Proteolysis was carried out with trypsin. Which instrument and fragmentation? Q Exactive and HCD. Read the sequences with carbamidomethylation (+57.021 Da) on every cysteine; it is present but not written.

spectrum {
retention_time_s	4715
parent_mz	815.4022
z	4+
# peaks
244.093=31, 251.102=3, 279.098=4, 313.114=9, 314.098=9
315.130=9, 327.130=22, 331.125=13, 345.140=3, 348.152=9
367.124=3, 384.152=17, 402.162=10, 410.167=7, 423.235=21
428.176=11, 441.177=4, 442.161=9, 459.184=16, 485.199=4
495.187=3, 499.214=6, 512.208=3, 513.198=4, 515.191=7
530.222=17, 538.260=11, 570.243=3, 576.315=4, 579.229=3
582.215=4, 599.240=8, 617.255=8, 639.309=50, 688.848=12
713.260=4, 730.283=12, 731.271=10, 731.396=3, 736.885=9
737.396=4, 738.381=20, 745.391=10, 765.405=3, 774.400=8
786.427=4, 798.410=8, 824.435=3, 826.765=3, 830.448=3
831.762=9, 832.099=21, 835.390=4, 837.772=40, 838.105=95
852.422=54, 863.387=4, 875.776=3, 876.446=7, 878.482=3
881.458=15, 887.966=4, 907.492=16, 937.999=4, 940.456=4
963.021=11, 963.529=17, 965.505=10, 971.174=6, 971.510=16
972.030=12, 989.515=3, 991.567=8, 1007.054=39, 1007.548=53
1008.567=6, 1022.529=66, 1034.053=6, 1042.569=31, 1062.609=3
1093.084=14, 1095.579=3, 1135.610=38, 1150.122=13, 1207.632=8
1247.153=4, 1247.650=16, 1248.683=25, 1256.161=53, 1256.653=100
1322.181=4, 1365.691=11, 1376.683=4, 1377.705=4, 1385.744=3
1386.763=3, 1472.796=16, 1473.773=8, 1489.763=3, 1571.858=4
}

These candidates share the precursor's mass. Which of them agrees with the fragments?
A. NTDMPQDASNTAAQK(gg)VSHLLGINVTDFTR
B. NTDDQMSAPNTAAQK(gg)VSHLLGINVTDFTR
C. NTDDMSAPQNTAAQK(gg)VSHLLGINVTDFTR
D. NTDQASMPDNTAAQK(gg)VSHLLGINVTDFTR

Option D: NTDQASMPDNTAAQK(gg)VSHLLGINVTDFTR.

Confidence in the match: secure
Ions assigned: 423.235 y3, 538.260 y4, 639.309 y5, 738.381 y6, 852.422 y7, 965.505 y8, 1022.529 y9, 1135.610 y10, 1248.683 y11, 1385.744 y12, 1472.796 y13, 736.885 y13(2+), 1571.858 y14, 786.427 y14(2+), 907.492 y15(2+), 971.510 y16(2+), 1007.054 y17(2+), 1042.569 y18(2+), 1093.084 y19(2+), 1150.122 y20(2+), 1207.632 y21(2+), 1256.161 y22(2+), 837.772 y22(3+), 881.458 y23(3+), 331.125 b3, 459.184 b4, 530.222 b5, 617.255 b6, 835.390 y7-NH3, 963.021 y16-NH3(2+), 1034.053 y18-NH3(2+), 1247.153 y22-H2O(2+), 1247.650 y22-NH3(2+), 313.114 b3-H2O, 314.098 b3-NH3, 441.177 b4-H2O, 442.161 b4-NH3, 512.208 b5-H2O, 513.198 b5-NH3, 599.240 b6-H2O, 730.283 b7-H2O, 731.271 b7-NH3, 244.093 int DQ, 315.130 int DQA, 327.130 int PDN, 345.140 int TDQ, 402.162 int DQAS, 428.176 int PDNT, 499.214 int PDNTA, 838.105 y22(3+) M+1, 963.529 y16-NH3(2+) M+1, 1007.548 y17(2+) M+1, 1256.653 y22(2+) M+1